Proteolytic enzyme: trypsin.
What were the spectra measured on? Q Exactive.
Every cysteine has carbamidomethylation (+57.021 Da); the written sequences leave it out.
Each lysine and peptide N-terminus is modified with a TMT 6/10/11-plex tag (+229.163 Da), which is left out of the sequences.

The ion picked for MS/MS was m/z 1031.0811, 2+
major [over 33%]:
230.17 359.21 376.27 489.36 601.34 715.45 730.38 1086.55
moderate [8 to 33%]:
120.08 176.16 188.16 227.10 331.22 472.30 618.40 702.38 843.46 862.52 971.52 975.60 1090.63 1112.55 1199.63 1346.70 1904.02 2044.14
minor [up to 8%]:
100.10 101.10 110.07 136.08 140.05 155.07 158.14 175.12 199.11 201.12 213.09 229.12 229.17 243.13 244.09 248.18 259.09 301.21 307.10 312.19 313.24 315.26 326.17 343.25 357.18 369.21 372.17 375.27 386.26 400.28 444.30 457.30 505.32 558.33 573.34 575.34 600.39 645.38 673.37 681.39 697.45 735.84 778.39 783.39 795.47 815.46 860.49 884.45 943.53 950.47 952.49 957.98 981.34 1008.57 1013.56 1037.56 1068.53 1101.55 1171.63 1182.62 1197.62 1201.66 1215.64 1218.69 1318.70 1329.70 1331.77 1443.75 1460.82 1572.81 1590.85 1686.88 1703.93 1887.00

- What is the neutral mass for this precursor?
  Computed: 2060.148 Da. Method: (m/z − 1.00728) × 2.

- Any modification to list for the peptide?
  None to report.

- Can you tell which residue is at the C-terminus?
  Lysine [K].

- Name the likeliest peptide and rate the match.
  ELEELQDLFPEIK
Estimated confidence: 99%
Lower-ranked matches: none found

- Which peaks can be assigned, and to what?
  715.45 = y4 | 230.17 = tag ion | 376.27 = y1 | 1086.55 = b7 | 359.21 = b1 | 730.38 = b4 | 489.36 = y2 | 601.34 = b3 | 843.46 = b5 | 1199.63 = b8 | 862.52 = y5 | 472.30 = b2 | 975.60 = y6 | 1346.70 = b9 | 331.22 = a1 | 971.52 = b6 | 227.10 = internal-PE | 120.08 = imm. F | 618.40 = y3 | 1090.63 = y7 | 702.38 = a4 | 357.18 = internal-LQD | 573.34 = a3 | 444.30 = a2 | 815.46 = a5 | 1218.69 = y8 | 244.09 = internal-QD | 1318.70 = a9 | 1331.77 = y9 | 201.12 = internal-DL-CO | 1443.75 = b10 | 1201.66 = y8-NH3 | 1068.53 = b7-H2O | 229.12 = internal-DL | 1460.82 = y10 | 1171.63 = a8 | 697.45 = y4-H2O | 943.53 = a6 | 243.13 = internal-LE | 199.11 = internal-PE-CO | 372.17 = internal-LEE | 600.39 = y3-H2O | 259.09 = internal-EE